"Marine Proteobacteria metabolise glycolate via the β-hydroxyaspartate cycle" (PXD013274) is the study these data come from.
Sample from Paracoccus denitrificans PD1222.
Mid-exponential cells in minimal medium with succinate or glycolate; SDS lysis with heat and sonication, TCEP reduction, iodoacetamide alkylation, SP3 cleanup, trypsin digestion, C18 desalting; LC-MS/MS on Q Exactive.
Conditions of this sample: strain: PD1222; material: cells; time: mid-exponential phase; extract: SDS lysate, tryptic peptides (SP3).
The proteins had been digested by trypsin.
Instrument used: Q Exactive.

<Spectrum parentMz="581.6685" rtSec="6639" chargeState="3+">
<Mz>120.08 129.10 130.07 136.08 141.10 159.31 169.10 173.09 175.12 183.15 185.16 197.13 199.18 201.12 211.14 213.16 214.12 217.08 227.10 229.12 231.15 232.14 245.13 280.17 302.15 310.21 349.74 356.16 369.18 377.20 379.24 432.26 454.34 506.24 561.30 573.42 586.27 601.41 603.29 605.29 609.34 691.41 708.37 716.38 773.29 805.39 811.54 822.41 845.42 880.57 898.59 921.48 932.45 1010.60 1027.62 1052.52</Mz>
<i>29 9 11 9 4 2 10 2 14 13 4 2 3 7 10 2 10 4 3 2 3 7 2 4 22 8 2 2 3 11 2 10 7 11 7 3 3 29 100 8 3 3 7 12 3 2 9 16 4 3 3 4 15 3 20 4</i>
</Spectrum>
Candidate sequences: {"KLLVFPLSELPEMAR": "very strong"}
Modifications: none
Precursor error: +2.1 ppm
Cleavages seen: 10 of 14
Protein: DNA topoisomerase 4 subunit A (parC, A1B539)
Location: 667-681
Protein's organism: Paracoccus denitrificans
Order not fixed by the main ion series: K1-V4, M13-A14
Peak identities:
* 120.08 = immonium F
* 175.12 = y1
* 183.15 = int. PL-CO
* 185.16 = int. LV-CO
* 201.12 = int. LS
* 211.14 = int. PL
* 213.16 = int. LV
* 217.08 = int. SE
* 227.10 = int. PE
* 245.13 = int. FP
* 302.15 = y5++
* 349.74 = b6++
* 377.20 = y3
* 454.34 = b4
* 506.24 = y4
* 573.42 = a5
* 586.27 = y5-NH3
* 601.41 = b5
* 603.29 = y5
* 716.38 = y6
* 811.54 = b7
* 845.42 = y7
* 880.57 = b8-H2O
* 898.59 = b8
* 932.45 = y8
* 1010.60 = b9-NH3
* 1027.62 = b9
Another precursor seems to contribute: VNPAPLVMVNFESLGR/3 at m/z 581.65, with b2 214.12, y2 232.14, y4 432.26, y5 561.30, b7 691.41, y6 708.37, y7 822.41, y8 921.48, y9 1052.52